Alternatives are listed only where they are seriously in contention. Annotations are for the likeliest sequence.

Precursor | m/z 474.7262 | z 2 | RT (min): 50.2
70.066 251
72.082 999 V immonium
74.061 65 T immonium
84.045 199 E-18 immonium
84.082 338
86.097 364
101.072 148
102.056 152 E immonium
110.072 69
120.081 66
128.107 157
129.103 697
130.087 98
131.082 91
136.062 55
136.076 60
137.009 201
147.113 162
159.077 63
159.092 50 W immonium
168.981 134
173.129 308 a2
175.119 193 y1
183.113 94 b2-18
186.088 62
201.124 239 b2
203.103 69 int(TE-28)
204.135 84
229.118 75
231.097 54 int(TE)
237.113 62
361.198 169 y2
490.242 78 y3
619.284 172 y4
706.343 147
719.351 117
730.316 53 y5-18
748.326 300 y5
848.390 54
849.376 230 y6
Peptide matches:
1. VTEQ[Deamidated]EWR - 0.99
Formula: C41H61N11O15
Matched intensity: 49%
Bond coverage: 6 of 6
Precursor neutral mass: 947.438 Da
Order taken from the database: none

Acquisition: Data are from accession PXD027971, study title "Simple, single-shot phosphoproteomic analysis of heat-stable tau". Species listed for the study: Macaca mulatta and Rattus norvegicus. Sample details: material: dorsolateral prefrontal cortex; time: 25.3 years of age; age group: aged; extract: heat-stable fraction, total lysate (unenriched). Protein digestion was performed with trypsin. These spectra were measured on Q Exactive.